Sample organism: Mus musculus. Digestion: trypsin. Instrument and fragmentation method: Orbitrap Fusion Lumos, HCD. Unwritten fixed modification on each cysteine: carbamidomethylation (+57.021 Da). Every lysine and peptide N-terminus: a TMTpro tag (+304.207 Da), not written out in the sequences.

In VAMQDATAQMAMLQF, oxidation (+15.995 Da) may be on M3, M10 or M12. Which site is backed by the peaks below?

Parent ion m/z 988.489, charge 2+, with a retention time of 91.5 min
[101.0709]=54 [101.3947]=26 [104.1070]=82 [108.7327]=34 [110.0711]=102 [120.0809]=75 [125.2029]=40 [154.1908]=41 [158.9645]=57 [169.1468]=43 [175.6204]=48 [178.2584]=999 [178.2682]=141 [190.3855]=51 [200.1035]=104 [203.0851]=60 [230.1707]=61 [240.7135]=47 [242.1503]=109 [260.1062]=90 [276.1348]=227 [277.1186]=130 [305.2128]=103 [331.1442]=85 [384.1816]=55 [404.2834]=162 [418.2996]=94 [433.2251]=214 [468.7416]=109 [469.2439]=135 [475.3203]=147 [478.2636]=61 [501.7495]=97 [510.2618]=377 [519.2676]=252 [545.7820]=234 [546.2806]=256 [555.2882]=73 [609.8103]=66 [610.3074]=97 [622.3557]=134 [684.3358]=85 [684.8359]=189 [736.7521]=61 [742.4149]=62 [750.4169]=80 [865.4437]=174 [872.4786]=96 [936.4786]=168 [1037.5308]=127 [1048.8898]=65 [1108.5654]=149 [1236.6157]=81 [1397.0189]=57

Localized to M3: VAM[+15.9949]QDATAQMAMLQF. On the basis of b5 at 865.4437, b6 at 936.4786 and b8 at 1108.5654, the site that fits is M3, not M10. A fit to b5 at 865.4437, b6 at 936.4786 and b8 at 1108.5654 is obtained with M3 and not with M12.

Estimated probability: 0.99
Peak annotations: immonium Q at 101.0709 | immonium F at 120.0809 | y2-H2O at 276.1348 | y2-NH3 at 277.1186 | intact tag at 305.2128 | internal AQM at 331.1442 | b1 at 404.2834 | b2 at 475.3203 | b3 at 622.3557 | b4 at 750.4169 | b5 at 865.4437 | b6-CH4SO at 872.4786 | b6 at 936.4786 | b7 at 1037.5308 | b8 at 1108.5654 | b9 at 1236.6157